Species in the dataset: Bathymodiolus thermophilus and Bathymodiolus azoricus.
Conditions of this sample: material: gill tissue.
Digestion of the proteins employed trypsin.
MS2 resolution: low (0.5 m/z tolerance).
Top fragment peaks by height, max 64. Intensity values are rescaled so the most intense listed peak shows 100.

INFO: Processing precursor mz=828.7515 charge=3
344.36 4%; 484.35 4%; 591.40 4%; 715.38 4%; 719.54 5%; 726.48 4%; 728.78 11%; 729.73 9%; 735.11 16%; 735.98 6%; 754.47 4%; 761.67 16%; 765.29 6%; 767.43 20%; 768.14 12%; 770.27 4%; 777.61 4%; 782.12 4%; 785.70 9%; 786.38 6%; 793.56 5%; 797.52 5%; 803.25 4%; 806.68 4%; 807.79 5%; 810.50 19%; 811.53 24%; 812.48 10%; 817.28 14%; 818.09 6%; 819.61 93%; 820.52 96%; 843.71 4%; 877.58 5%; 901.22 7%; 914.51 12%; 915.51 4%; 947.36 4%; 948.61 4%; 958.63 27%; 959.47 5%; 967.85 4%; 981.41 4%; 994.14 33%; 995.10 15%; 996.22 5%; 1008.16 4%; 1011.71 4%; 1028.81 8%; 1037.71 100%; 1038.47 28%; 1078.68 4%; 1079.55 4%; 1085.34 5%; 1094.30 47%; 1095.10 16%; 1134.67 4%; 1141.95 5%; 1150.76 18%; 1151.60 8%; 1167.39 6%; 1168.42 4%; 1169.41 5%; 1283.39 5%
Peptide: IAILSADDNYHTQQPLIQDSNK (prob. 99%)
Mods: none | Elemental formula: C107H170N30O38 | Calculated monoisotopic mass: 2483.2292 Da | Explained intensity: 36% | Backbone bonds with an ion: 11 of 21 | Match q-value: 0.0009 | Precursor neutral mass: 2483.233 Da
Fragment matches: y5+ 591.40; y20+++ 767.43; y7+ 817.28; y7+ M+1 818.09; y14++ 843.71; y15++ 901.22; y8+ 914.51; y8+ M+1 915.51; y16++ 958.63; y17++ 994.14; b18++ 1011.71; y18-H2O++ or y18-NH3++ 1028.81; y18++ 1037.71; y19++ 1094.30; y20++ 1150.76